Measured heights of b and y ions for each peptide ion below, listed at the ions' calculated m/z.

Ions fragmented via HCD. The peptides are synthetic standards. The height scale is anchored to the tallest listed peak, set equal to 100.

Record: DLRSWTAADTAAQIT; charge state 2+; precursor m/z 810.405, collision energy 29
120.066 19 y1
229.118 4 b2
233.150 40 y2
361.208 13 y3
385.219 13 b3
415.711 7 b7(2+)
451.230 18 b8(2+)
472.251 3 b4
508.743 24 b9(2+)
559.267 100 b10(2+)
594.786 45 b11(2+)
630.304 34 b12(2+)
658.331 18 b5
694.334 12 b13(2+)
750.876 23 b14(2+)
759.378 24 b6
830.416 45 b7
901.453 52 b8
1016.480 60 b9
1117.527 36 b10
1188.564 61 b11
1259.601 83 b12
1387.660 92 b13

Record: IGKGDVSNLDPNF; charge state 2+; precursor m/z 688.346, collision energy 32
166.086 10 y1
171.113 1 b2
280.129 25 y2
299.208 3 b3
356.229 2 b4
377.182 100 y3
386.203 2 b8(2+)
442.745 1 b9(2+)
471.256 11 b5
492.209 10 y4
500.259 10 b10(2+)
548.785 1 b11(2+)
570.325 22 b6
605.807 1 b12(2+)
657.357 8 b7
771.400 16 b8
884.484 13 b9
999.511 75 b10
1210.606 2 b12
1262.601 1 y12

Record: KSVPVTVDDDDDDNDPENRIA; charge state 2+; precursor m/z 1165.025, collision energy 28
315.203 19 b3
359.240 2 y3
473.283 9 y4
511.324 10 b5
612.372 4 b6
699.378 100 y6
711.440 10 b7
826.467 11 b8
928.448 11 y8
941.494 10 b9
1007.927 54 y18(2+)
1043.475 8 y9
1056.521 8 b10
1057.461 14 y19(2+)
1063.959 6 b19(2+)
1120.501 12 b20(2+)
1158.502 9 y10
1171.548 5 b11
1273.529 5 y11
1388.556 4 y12
1401.602 3 b13
1630.672 3 b15